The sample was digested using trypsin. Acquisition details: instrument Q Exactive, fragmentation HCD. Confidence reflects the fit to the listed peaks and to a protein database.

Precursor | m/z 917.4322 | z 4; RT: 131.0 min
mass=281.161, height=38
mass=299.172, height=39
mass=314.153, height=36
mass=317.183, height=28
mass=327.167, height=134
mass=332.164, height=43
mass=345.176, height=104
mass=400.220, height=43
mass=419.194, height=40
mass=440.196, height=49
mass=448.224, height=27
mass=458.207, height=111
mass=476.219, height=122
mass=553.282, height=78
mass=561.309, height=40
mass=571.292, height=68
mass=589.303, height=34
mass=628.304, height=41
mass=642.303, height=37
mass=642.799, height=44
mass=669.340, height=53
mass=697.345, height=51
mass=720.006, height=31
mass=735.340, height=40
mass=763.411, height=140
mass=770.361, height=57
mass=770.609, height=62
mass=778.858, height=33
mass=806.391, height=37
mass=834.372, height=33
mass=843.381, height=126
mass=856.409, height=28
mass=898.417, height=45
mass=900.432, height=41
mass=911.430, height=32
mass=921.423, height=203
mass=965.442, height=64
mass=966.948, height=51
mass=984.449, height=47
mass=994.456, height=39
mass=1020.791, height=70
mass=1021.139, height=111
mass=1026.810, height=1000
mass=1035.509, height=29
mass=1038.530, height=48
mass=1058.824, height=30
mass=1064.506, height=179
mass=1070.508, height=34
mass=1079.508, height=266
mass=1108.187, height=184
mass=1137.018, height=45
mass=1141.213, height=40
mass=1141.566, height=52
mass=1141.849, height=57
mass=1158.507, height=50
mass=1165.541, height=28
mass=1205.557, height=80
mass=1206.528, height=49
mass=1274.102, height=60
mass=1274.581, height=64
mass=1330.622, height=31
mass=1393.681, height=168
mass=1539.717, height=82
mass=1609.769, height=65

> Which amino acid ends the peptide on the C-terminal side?
K, lysine.

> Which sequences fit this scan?
GSTVMIPSYALHHDPQHWSEPEEFQPERFSK, 99%

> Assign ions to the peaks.
  314.15 int. TVM-H2O
  317.18 a4
  327.17 b4-H2O
  332.16 int. TVM
  345.18 b4
  419.19 int. STVM
  448.22 a5
  458.21 b5-H2O
  476.22 b5
  561.31 a6
  571.29 b6-H2O
  589.30 b6
  669.34 int. PSYALH
  697.35 y11^2
  720.01 y17^3
  763.41 y6
  898.42 y14^2
  965.44 y23^3
  966.95 y15^2
  994.46 y24^3
  1026.81 y25^3
  1038.53 y8
  1064.51 y26^3
  1070.51 y17-H2O^2
  1079.51 y17^2
  1108.19 y27^3
  1137.02 y18^2
  1141.21 y28^3
  1205.56 y19^2
  1330.62 y21^2
  1393.68 y11
  1539.72 y25^2
  1609.77 y13

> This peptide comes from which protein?
Cytochrome P450 3A11 (Cyp3a11, Q64459), residues 392 to 422.

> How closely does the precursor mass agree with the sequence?
With a calculated m/z of 917.4322, the error comes to 0.0 ppm.